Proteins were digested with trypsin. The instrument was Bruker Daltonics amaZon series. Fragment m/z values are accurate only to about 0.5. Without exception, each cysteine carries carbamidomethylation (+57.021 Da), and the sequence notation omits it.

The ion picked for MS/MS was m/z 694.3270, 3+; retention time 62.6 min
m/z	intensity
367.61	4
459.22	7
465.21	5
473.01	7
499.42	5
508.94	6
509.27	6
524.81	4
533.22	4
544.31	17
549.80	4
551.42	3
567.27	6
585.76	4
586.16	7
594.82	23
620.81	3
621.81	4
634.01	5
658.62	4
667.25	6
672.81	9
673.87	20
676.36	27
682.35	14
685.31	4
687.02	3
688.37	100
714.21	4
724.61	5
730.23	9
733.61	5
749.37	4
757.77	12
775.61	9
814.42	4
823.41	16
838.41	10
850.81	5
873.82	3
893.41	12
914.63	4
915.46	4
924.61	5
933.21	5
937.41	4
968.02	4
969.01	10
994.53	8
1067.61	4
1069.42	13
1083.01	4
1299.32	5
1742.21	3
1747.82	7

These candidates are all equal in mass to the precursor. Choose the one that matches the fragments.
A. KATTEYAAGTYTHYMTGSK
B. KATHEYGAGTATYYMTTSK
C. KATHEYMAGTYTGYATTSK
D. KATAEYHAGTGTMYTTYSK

Choice B, KATHEYGAGTATYYMTTSK.

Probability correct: 99%
Labelled peaks: 508.94 -> b10++, 533.22 -> y9++, 544.31 -> b11++, 585.76 -> b12-H2O++, 594.82 -> b12++, 676.36 -> y13++ or b13++, 688.37 -> precursor-H2O+++, 730.23 -> y6 or b6, 757.77 -> y14++ or b14++, 823.41 -> b15++, 873.82 -> b16++, 893.41 -> y7, 924.61 -> b17++, 994.53 -> y8, 1069.42 -> b11-H2O